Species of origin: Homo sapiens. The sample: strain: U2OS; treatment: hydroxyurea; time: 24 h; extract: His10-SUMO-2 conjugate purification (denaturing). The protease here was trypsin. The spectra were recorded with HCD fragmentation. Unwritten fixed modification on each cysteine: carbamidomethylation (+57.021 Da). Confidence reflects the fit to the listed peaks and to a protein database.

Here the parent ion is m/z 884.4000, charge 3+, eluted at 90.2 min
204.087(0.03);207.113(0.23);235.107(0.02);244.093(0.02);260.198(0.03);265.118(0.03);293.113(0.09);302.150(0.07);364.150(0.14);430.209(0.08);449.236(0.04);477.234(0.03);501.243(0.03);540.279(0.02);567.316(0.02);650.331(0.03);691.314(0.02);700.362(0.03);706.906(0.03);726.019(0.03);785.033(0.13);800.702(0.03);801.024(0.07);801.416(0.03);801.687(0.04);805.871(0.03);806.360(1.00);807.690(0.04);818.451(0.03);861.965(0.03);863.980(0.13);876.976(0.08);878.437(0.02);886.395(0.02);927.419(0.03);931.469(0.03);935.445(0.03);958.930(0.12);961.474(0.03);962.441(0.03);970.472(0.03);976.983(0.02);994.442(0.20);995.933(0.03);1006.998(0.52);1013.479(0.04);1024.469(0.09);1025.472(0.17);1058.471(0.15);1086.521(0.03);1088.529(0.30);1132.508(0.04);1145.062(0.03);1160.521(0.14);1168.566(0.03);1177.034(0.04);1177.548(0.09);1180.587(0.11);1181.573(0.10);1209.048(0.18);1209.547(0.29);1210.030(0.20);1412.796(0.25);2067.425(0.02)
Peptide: SFPGFQAFCETQGDRLLQCM[Oxidation]SR, probability 90%
Elemental formula: C112H171N33O36S3; Monoisotopic mass: 2650.1727 Da; Mass error: +2.1 ppm; Bonds covered: 6 of 21; Species: Homo sapiens; Measured neutral mass: 2650.178 Da; Residues the ladder does not order: S1-F2, G4-F5, F8-D14, R15-R22
Peak identities:
204.087(0.03) n/a;207.113(0.23) a2+;235.107(0.02) b2+;244.093(0.02) n/a;260.198(0.03) n/a;265.118(0.03) n/a;293.113(0.09) n/a;302.150(0.07) n/a;364.150(0.14) n/a;430.209(0.08) n/a;449.236(0.04) n/a;477.234(0.03) n/a;501.243(0.03) n/a;540.279(0.02) y8++;567.316(0.02) n/a;650.331(0.03) n/a;691.314(0.02) n/a;700.362(0.03) n/a;706.906(0.03) n/a;726.019(0.03) n/a;785.033(0.13) n/a;800.702(0.03) n/a;801.024(0.07) n/a;801.416(0.03) n/a;801.687(0.04) n/a;805.871(0.03) n/a;806.360(1.00) n/a;807.690(0.04) n/a;818.451(0.03) n/a;861.965(0.03) n/a;863.980(0.13) n/a;876.976(0.08) n/a;878.437(0.02) n/a;886.395(0.02) n/a;927.419(0.03) n/a;931.469(0.03) n/a;935.445(0.03) n/a;958.930(0.12) y15++;961.474(0.03) n/a;962.441(0.03) y16-CH4SO++;970.472(0.03) n/a;976.983(0.02) n/a;994.442(0.20) y16++;995.933(0.03) n/a;1006.998(0.52) n/a;1013.479(0.04) n/a;1024.469(0.09) n/a;1025.472(0.17) n/a;1058.471(0.15) y17++;1086.521(0.03) n/a;1088.529(0.30) n/a;1132.508(0.04) n/a;1145.062(0.03) n/a;1160.521(0.14) y19++;1168.566(0.03) n/a;1177.034(0.04) n/a;1177.548(0.09) y9-NH3+;1180.587(0.11) n/a;1181.573(0.10) n/a;1209.048(0.18) y20++;1209.547(0.29) y20++ 13C;1210.030(0.20) n/a;1412.796(0.25) n/a;2067.425(0.02) n/a